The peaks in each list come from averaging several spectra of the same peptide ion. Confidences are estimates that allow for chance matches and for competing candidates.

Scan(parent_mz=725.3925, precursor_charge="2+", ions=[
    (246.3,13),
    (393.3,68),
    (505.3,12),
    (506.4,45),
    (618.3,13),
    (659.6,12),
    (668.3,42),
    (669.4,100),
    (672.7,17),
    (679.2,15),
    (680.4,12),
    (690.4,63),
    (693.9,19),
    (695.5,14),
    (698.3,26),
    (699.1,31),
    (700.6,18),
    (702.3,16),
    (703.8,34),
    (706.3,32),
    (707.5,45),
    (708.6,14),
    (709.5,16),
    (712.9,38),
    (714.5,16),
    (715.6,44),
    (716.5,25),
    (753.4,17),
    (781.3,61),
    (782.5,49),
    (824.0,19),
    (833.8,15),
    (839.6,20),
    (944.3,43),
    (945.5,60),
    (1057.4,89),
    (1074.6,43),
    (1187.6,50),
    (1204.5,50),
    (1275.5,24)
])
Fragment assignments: y2+ +AR at 246.3, y3+ +F at 393.3, y4+ +L at 506.4, y5+ +Y at 669.4, y7+ +YL at 945.5, y8+ +E at 1074.6, y9+ +I at 1187.6, b4+ at 505.3, b5+ +Y at 668.3, b6+ +L at 781.3, b7+ +Y at 944.3, b8+ +L at 1057.4, b9+ +F at 1204.5, b10+ +A at 1275.5, a6+ at 753.4
Suggested sequence: VYIEYLYLFAR
Certainty: high
Modified residues: none; Elemental formula: C73H104N14O17; Theoretical neutral mass: 1448.7704 Da; Share of listed intensity explained: 53%; Cleavages seen: 9 of 10; Stretches of unproven order: V1-Y2

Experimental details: organism=Schizosaccharomyces pombe. Frag. method: CID. The fragment scans are low resolution (about ±0.5 m/z).